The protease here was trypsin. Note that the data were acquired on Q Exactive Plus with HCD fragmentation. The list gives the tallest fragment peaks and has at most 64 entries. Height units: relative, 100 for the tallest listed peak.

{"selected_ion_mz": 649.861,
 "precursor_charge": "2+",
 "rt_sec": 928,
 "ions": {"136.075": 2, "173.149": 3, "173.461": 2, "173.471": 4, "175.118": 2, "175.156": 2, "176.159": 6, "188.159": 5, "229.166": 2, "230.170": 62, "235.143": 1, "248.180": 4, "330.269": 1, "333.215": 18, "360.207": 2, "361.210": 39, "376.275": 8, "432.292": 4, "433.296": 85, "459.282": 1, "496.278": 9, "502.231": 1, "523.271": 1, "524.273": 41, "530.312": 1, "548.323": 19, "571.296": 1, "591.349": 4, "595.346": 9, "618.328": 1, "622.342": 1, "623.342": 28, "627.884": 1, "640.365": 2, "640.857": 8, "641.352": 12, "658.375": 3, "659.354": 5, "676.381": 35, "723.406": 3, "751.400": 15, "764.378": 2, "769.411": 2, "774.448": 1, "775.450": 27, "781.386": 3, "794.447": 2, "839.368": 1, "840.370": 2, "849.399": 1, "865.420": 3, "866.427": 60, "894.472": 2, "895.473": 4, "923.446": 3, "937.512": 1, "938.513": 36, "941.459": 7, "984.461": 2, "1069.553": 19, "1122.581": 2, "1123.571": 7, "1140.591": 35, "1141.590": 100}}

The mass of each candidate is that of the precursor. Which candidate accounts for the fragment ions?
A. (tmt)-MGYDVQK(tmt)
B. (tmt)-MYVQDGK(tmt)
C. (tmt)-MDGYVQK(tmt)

Choice B ((tmt)-MYVQDGK(tmt)). Matched b and y ions stand at 4 for A, 12 for B and 4 for C.

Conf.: 0.99
Fragment ions: y2 433.30 | intact tag 230.17 | b5 866.43 | b2 524.27 | b1 361.21 | y6 938.51 | y4 676.38 | b3 623.34 | y5 775.45 | y3 548.32 | a1 333.22 | b4 751.40 | parent-17^2 641.35 | a2 496.28 | a3 595.35 | parent-18^2 640.86 | y1 376.28 | y4-17 659.35 | b6 923.45 | a4 723.41 | y4-18 658.38 | imm Y 136.08 | y3-18 530.31 | b5-17 849.40